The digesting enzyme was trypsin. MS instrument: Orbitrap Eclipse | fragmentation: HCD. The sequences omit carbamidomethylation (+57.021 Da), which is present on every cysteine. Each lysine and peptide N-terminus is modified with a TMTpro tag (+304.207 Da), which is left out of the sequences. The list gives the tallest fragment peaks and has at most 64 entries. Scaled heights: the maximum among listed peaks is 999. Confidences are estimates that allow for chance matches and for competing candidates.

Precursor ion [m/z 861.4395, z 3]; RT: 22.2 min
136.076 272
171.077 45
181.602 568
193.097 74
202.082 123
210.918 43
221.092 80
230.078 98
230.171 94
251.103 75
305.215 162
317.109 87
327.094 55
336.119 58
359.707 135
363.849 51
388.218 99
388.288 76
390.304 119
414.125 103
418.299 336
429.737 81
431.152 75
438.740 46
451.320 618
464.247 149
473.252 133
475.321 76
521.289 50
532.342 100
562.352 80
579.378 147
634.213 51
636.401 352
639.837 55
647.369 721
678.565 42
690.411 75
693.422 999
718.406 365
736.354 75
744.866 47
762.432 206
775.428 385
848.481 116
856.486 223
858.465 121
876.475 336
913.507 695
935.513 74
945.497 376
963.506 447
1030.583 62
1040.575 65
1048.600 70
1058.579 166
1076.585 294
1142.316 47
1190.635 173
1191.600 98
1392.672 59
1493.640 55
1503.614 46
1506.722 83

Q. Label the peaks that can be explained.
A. 451.320 is y1 +K, 579.378 is y2 +Q, 636.401 is y3 +G, 693.422 is y4 +G, 856.486 is y5 +Y, 913.507 is y6 +G, 1191.600 is y8 +DY, 1392.672 is y10 +SN, 418.299 is b1 +I, 475.321 is b2 +G, 532.342 is b3 +G, 647.369 is b4 +D, 718.406 is b5 +A, 775.428 is b6 +G, 876.475 is b7 +T, 963.506 is b8 +S, 1076.585 is b9 +L, 1190.635 is b10 +N, 562.352 is y2-NH3, 858.465 is b7-H2O, 945.497 is b8-H2O, 1058.579 is b9-H2O, 390.304 is a1, 690.411 is a5, 848.481 is a7, 935.513 is a8, 1048.600 is a9, 193.097 is internal-YG-CO, 202.082 is internal-NS, 221.092 is internal-YG, 230.078 is internal-ND, 317.109 is internal-SND, 336.119 is internal-DYG, 431.152 is internal-NSND, 136.076 is imm(Y), 305.215 is tag ion

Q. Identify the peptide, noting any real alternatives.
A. IGGDAGTSLNSNDYGYGGQK
Estimated probability: 99%